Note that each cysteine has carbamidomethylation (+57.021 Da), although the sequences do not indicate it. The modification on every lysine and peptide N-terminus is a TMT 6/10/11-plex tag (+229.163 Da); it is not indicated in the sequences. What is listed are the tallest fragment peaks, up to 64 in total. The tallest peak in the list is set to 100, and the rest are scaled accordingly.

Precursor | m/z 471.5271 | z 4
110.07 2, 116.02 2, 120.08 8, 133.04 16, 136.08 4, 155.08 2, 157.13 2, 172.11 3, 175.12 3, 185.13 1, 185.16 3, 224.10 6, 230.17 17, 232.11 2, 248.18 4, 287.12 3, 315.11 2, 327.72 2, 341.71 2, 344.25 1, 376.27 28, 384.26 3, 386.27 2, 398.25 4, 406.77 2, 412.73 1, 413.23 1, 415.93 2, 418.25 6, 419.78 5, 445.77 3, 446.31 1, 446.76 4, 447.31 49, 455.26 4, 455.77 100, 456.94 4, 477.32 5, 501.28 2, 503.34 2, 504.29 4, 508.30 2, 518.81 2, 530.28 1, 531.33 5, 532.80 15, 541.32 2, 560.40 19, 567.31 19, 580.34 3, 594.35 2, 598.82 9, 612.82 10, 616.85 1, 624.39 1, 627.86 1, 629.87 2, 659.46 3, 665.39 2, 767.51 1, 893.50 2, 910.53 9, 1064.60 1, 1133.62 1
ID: RPGAALDPGCVIAK
Confidence in the match: near certain
Error: -3.8 ppm; Share of listed intensity explained: 69%; Cleavages seen: 10 of 13; From protein: Acetyl-CoA carboxylase 1 (Acaca, Q5SWU9); Position in protein: 803-816; Taxon: Mus musculus; Measured neutral mass: 1882.079 Da; Residues the ladder does not order: P2-A5
Peak annotations: 376.27 y1+ | 447.31 y2+ | 560.40 y3+ | 659.46 y4+ | 386.27 b1+ | 341.71 b5++ | 398.25 b6++ | 910.53 b7+ | 455.77 b7++ | 504.29 b8++ | 1064.60 b9+ | 532.80 b9++ | 612.82 b10++ | 627.86 y10-H2O++ | 594.35 b4-NH3+ | 665.39 b5-NH3+ | 893.50 b7-NH3+ | 446.76 b7-H2O++ | 155.08 internal PG | 157.13 internal AL-CO | 185.13 internal AL | 315.11 internal PGC | 133.04 imm. C(cam) | 230.17 cleaved tag

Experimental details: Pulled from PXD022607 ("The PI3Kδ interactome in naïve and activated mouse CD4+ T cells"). The sample was prepared from Mus musculus. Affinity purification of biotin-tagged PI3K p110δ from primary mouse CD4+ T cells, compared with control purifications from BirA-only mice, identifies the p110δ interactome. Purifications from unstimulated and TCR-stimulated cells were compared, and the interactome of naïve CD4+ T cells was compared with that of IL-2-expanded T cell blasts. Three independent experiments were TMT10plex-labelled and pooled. Digestion was done with trypsin. Spectra from Q Exactive Plus, fragmentation method HCD.